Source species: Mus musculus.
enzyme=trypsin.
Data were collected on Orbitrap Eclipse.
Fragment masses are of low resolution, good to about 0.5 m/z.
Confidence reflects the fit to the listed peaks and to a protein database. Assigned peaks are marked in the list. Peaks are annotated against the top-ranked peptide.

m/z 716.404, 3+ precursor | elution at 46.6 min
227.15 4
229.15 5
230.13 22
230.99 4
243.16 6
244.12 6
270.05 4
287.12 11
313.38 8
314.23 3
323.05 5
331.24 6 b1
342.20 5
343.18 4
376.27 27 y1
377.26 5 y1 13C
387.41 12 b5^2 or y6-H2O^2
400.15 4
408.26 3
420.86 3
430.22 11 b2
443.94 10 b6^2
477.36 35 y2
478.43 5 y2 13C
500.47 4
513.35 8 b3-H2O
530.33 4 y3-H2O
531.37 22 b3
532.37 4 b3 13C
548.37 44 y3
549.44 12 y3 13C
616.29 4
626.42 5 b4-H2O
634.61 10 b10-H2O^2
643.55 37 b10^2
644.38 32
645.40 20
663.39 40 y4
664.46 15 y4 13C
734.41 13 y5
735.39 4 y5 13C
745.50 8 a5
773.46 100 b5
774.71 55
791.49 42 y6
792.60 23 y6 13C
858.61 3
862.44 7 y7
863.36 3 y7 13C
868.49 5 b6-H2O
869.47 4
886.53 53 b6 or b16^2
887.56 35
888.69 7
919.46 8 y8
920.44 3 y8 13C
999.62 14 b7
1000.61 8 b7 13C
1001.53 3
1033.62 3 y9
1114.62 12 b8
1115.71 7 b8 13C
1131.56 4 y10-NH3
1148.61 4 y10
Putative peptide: [TMT6plex]-TVTLELLDNGAGADATK[TMT6plex]
Match confidence: 0.99
Other possibilities: none close
Backbone bonds with an ion: 15 of 16 | From protein: Calcium-activated chloride channel regulator 1 (Clca1, Q9D7Z6) | Protein positions: 638-654 | Organism: Mus musculus